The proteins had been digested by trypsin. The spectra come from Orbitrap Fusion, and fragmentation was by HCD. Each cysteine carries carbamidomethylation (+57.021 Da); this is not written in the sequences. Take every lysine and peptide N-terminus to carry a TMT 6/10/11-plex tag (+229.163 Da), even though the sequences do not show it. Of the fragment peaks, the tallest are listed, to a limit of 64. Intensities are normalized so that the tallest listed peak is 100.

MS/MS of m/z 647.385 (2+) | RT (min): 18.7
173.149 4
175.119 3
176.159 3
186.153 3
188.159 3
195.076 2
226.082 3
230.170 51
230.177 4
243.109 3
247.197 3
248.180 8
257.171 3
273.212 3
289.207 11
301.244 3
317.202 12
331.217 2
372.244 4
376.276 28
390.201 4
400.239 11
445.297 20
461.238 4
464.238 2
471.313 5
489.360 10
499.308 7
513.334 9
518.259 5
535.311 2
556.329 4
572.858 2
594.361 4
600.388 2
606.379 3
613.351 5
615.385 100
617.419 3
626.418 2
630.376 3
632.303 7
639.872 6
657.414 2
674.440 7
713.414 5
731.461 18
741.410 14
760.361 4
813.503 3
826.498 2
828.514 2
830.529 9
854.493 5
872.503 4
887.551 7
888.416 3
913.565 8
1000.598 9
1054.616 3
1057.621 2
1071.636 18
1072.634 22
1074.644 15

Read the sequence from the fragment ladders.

For precursor m/z 647.385 and charge 2+: neutral mass 1292.755 Da.

The y series goes from the C-terminus, and its starting value is water plus a proton (19.018):
y1 376.276: +357.258 = K(+229.16)
y2 489.360: +113.084 = L/I
y3 617.419: +128.059 = Q
y4 674.440: +57.021 = G
y5 731.461: +57.021 = G
y6 830.529: +99.068 = V
From the last y ion to the intact peptide (MH+): 463.23 = a gap (could be M(+15.99) + S, after taking off the terminal +229.16, in either order)

b series | from N-terminus | start H+ (1.007):
b1 317.202: +316.195 = S with the terminal +229.16
b2 464.238: +147.036 = M(+15.99)

This spectrum was matched to SM(+15.99)VGGQLK, which has a computed mass of 1292.753 Da. Telling L from I takes more than these masses.

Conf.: 99%
Fragment matches: 615.39 = precursor-CH4SO++, 230.17 = intact tag, 376.28 = y1, 731.46 = y5, 741.41 = b6-CH4SO, 317.20 = b1, 400.24 = b2-CH4SO, 289.21 = a1, 489.36 = y2, 830.53 = y6, 913.57 = y7-CH4SO, 499.31 = b3-CH4SO, 674.44 = y4, 854.49 = b7-CH4SO, 613.35 = b5-CH4SO, 556.33 = b4-CH4SO, 617.42 = y3, 243.11 = internal GGQ, 813.50 = y6-NH3, 464.24 = b2, 535.31 = a3, 600.39 = y3-NH3, 657.41 = y4-NH3